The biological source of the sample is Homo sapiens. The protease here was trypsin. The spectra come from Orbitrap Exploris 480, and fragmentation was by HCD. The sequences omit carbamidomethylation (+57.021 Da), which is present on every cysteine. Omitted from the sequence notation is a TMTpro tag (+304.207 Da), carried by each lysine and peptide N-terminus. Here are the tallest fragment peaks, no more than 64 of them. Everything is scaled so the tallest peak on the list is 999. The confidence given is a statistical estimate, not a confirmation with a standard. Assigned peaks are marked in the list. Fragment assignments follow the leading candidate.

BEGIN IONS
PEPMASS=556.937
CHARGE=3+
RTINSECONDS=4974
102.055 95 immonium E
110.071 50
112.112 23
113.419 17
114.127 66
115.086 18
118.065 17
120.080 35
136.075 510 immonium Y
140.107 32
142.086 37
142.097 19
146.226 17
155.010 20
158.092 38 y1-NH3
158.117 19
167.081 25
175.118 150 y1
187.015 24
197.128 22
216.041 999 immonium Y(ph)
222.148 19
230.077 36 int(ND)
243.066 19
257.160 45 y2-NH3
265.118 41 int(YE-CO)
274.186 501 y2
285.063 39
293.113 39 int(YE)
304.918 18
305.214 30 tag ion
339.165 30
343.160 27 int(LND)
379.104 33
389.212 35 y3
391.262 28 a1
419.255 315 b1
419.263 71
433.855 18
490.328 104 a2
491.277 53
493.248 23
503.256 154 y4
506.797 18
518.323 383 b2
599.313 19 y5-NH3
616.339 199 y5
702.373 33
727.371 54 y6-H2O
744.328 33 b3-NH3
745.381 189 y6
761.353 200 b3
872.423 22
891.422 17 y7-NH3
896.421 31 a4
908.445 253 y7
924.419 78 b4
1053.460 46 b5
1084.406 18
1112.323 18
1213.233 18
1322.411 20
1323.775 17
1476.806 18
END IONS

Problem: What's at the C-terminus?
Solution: Arginine (R).

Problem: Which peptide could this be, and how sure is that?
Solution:
- NVY(ph)YELNDVR | very strong, 99%

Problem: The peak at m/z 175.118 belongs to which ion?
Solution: The peak at m/z 175.118 is assigned to y1, which represents the last residue (R), charge 1+.

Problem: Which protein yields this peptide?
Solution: Sickle tail protein homolog (KIAA1217, Q5T5P2), residues 242 to 251.

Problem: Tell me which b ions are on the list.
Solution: b1, b2, b3, b4 and b5.